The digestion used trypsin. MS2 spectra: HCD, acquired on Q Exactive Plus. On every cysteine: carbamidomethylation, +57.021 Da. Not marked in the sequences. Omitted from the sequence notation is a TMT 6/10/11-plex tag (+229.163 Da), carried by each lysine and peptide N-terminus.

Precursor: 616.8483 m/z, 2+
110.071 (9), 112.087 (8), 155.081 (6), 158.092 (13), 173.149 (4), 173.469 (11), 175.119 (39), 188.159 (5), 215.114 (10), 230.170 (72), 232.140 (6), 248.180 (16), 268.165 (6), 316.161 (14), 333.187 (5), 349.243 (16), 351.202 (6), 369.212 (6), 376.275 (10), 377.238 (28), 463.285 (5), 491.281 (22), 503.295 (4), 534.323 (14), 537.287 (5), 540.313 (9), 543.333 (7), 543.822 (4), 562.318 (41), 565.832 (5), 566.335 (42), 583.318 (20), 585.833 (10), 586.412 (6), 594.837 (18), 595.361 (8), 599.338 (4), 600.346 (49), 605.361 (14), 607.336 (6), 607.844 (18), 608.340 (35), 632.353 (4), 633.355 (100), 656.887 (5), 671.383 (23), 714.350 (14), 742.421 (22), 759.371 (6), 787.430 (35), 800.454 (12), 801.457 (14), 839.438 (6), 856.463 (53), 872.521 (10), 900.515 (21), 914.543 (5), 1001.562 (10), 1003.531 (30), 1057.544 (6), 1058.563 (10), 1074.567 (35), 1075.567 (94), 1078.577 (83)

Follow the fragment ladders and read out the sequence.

The 2+ precursor ion, m/z 616.8483, has neutral mass 1231.682 Da.

In the y series, reading runs from the C-terminus and begins at water plus a proton (19.018):
y1 175.119: +156.101 = R
y2 232.140: +57.021 = G
y3 333.187: +101.047 = T
y5 503.295: +170.108 = possibly A + V, or G + L/I (order not shown)
y6 600.346: +97.051 = P
y7 671.383: +71.037 = A
y8 742.421: +71.038 = A
y9 856.463: +114.042 = N
From the last y ion to the whole peptide (MH+): 376.23 = F with the terminal +229.16

Start at 1.007 (a proton) and follow the b series from the N-terminus:
b1 377.238: +376.231 = F with the terminal +229.16
b2 491.281: +114.043 = N
b3 562.318: +71.037 = A
b4 633.355: +71.037 = A
b6 787.430: +154.075 = possibly G + P (order not shown)
b7 900.515: +113.085 = L/I
b8 1001.562: +101.047 = T
Interval from the last b ion to the full peptide (MH+ less H2O): 213.12 = possibly G + R, or N + V (order not shown)

Given the precursor mass, the b ion at 787.430 and the y ion at 503.295 break bonds that are 57.03 apart: G

Match: FNAAPGLTGR, calculated mass 1231.688 Da. These steps cannot tell L from I.

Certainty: firm
Annotation: 633.355 [b4+] | 230.170 [whole tag] | 856.463 [y9+] | 600.346 [y6+] | 562.318 [b3+] | 175.119 [y1+] | 608.340 [precursor-NH3++] | 787.430 [b6+] | 377.238 [b1+] | 671.383 [y7+] | 491.281 [b2+] | 742.421 [y8+] | 900.515 [b7+] | 583.318 [y6-NH3+] | 607.844 [precursor-H2O++] | 349.243 [a1+] | 605.361 [a4+] | 316.161 [y3-NH3+] | 534.323 [a3+] | 158.092 [y1-NH3+] | 872.521 [a7+] | 215.114 [y2-NH3+] | 1001.562 [b8+] | 112.087 [immonium R-NH3] | 369.212 [PGLT internal] | 155.081 [PG internal] | 232.140 [y2+] | 839.438 [y9-NH3+] | 268.165 [PGL internal] | 463.285 [a2+] | 333.187 [y3+] | 503.295 [y5+]